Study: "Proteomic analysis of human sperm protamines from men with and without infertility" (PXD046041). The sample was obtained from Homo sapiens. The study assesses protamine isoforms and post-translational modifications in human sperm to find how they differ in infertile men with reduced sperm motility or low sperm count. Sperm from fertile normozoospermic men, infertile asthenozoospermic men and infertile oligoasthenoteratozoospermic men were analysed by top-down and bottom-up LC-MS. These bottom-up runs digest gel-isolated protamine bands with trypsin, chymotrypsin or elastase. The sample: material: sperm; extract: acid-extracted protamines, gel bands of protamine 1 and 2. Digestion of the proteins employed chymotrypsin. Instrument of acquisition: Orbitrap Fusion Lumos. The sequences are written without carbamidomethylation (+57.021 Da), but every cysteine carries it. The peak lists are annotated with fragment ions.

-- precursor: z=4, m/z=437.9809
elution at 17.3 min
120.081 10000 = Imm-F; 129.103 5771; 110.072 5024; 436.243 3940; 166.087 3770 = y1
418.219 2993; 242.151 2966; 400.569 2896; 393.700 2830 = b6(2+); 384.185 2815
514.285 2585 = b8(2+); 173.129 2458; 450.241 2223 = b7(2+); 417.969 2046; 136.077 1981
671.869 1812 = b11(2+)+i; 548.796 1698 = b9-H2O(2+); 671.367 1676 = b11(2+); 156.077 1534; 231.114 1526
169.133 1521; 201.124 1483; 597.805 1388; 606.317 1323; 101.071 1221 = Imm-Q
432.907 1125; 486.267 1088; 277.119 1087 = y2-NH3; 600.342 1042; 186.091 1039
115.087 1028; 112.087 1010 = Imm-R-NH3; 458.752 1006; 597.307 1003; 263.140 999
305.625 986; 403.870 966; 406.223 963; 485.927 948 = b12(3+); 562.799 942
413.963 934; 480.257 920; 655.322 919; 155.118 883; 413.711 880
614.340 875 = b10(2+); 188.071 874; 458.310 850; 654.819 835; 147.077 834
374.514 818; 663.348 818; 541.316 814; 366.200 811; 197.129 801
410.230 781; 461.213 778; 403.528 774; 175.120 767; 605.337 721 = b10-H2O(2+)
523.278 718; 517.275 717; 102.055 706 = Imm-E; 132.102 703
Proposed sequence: SREREQIKSLNNQF (almost certain)
Modified residues: none
Calculated monoisotopic mass: 1747.8965 Da
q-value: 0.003
Protein match: Keratin, type II cytoskeletal 1 (KRT1, P04264)
Protein positions: 178-191